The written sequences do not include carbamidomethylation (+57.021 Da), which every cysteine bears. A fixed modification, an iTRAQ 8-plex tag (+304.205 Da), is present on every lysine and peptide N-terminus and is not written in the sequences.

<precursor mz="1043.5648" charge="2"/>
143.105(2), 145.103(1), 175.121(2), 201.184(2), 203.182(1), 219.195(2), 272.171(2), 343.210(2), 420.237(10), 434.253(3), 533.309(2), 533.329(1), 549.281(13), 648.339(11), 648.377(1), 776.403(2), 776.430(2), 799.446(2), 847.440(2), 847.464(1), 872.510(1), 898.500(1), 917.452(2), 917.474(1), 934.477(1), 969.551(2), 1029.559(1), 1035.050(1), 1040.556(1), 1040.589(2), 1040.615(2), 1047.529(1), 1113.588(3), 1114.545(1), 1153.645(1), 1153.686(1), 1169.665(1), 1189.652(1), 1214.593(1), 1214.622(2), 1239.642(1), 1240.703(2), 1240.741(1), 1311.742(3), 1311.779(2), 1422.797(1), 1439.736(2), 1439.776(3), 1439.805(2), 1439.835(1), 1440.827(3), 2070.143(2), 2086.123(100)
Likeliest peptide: EDPLLTPVPASENPFR [fairly confident]
Theoretical neutral mass: 2085.1049 Da | Matched intensity: 59% | Bond coverage: 6 of 15 | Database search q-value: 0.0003 | From protein: Guanine nucleotide-binding protein subunit gamma (GNG2, A0ABI7WGN8) | Precursor neutral mass: 2085.115 Da | Order not shown by the fragments: P3-L5, P7-V8, P9-F15
Interpreted peaks:
143.105(2) unknown, 145.103(1) unknown, 175.121(2) y1, 201.184(2) unknown, 203.182(1) unknown, 219.195(2) unknown, 272.171(2) unknown, 343.210(2) unknown, 420.237(10) unknown, 434.253(3) b1, 533.309(2) unknown, 533.329(1) unknown, 549.281(13) b2, 648.339(11) unknown, 648.377(1) unknown, 776.403(2) unknown, 776.430(2) unknown, 799.446(2) unknown, 847.440(2) unknown, 847.464(1) unknown, 872.510(1) b5, 898.500(1) unknown, 917.452(2) y8, 917.474(1) unknown, 934.477(1) unknown, 969.551(2) unknown, 1029.559(1) unknown, 1035.050(1) p-NH3²⁺, 1040.556(1) unknown, 1040.589(2) unknown, 1040.615(2) unknown, 1047.529(1) unknown, 1113.588(3) y10, 1114.545(1) unknown, 1153.645(1) unknown, 1153.686(1) unknown, 1169.665(1) b8, 1189.652(1) unknown, 1214.593(1) unknown, 1214.622(2) y11, 1239.642(1) unknown, 1240.703(2) unknown, 1240.741(1) unknown, 1311.742(3) unknown, 1311.779(2) unknown, 1422.797(1) y13-H2O, 1439.736(2) unknown, 1439.776(3) unknown, 1439.805(2) unknown, 1439.835(1) unknown, 1440.827(3) unknown, 2070.143(2) unknown, 2086.123(100) p

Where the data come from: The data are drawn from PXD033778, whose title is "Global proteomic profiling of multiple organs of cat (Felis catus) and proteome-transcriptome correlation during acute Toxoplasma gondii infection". In terms of species, the sample is from Felis catus. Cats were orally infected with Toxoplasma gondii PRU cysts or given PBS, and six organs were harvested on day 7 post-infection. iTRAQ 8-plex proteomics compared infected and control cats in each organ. Enzyme: trypsin. Instrument of acquisition: TripleTOF 5600.